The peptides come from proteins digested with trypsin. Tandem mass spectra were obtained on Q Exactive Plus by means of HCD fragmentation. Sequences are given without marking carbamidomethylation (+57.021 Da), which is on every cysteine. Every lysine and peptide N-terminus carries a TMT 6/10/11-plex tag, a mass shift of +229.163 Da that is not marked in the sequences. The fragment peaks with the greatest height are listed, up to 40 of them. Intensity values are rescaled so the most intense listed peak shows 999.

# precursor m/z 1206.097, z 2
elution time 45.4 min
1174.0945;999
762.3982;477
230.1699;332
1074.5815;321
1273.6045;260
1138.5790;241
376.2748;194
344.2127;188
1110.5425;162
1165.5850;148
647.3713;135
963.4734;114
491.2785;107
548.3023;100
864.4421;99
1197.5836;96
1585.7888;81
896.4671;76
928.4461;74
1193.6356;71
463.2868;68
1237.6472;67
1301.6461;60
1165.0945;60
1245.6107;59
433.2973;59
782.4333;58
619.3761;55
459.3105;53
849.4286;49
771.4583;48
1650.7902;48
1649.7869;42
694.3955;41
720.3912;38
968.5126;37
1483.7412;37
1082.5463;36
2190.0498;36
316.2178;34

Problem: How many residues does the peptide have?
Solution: A total of 17 residues.

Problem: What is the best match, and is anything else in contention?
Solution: NFGVDSNFYPLGSCTM(+15.99)K
Confidence: high, 99%

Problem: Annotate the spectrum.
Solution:
- 1174.09: precursor-CH4SO++
- 762.40: b5+
- 230.17: cleaved tag
- 1074.58: y8-CH4SO+
- 1273.60: b9+
- 1138.58: y8+
- 376.27: y1+
- 344.21: b1+
- 1110.54: b8+
- 647.37: b4+
- 963.47: b7+
- 491.28: b2+
- 548.30: b3+
- 864.44: y6-CH4SO+
- 1197.58: precursor-NH3++
- 1585.79: y12-CH4SO+
- 928.45: y6+
- 463.29: a2+
- 1237.65: y9-CH4SO+
- 1301.65: y9+
- 1245.61: a9+
- 619.38: a4+
- 459.31: y2-CH4SO+
- 849.43: b6+
- 1650.79: y12+ isotope
- 1649.79: y12+
- 720.39: y4-CH4SO+
- 1483.74: b11+
- 1082.55: a8+
- 316.22: a1+